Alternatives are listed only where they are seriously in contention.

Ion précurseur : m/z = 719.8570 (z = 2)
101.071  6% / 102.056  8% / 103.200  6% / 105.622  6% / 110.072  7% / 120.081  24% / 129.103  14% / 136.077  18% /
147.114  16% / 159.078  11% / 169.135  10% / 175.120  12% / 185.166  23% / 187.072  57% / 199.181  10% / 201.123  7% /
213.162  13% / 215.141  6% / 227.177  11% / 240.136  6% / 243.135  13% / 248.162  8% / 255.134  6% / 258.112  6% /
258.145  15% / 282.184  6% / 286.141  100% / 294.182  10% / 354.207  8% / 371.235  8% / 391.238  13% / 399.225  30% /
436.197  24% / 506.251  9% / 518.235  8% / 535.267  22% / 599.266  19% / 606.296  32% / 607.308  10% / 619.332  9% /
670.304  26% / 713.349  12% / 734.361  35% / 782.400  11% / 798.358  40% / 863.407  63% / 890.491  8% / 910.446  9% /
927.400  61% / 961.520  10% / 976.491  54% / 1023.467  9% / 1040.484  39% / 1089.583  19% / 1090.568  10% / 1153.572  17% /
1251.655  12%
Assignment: GEVLLEQAYGGM[Oxidation]R - 99%
Precursor mass error: +5.0 ppm | Matched intensity: 70% | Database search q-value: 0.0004 | Protein match: Citrate synthase, mitochondrial (CIT1, P00890) | Observed mass: 1437.699 Da | Residues the ladder does not order: G1-E2, G10-M12
Explained peaks: 175.120 is y1; 436.197 is y4; 599.266 is y5; 670.304 is y6; 798.358 is y7; 927.400 is y8; 1040.484 is y9; 1153.572 is y10; 187.072 is b2; 286.141 is b3; 399.225 is b4; 535.267 is y5-CH4SO; 734.361 is y7-CH4SO; 863.407 is y8-CH4SO; 976.491 is y9-CH4SO; 1023.467 is y9-NH3; 159.078 is a2; 258.145 is a3; 185.166 is int(VL-CO); 199.181 is int(LL-CO); 213.162 is int(VL); 215.141 is int(LE-CO); 227.177 is int(LL); 243.135 is int(LE); 101.071 is Imm-Q; 102.056 is Imm-E; 136.077 is Imm-Y

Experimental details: The sample material stems from Saccharomyces cerevisiae. The study screens AMPylated (and phosphorylated) proteins in yeast mitochondria from wild-type cells and cells lacking the SelO-family AMPylase Fmp40. Percoll-purified mitochondria from both strains were analysed label-free, alongside Trx3-myc pull-downs from both backgrounds. A role for Atp16 serine 29 modification in ATP synthase coupling was then tested with point mutants. Experimental condition: material: mitochondria; genotype: fmp40 deletion; method: Orbitrap Exploris 480, DDA positive mode. The proteins had been digested by trypsin. The peptide ions were fragmented by HCD.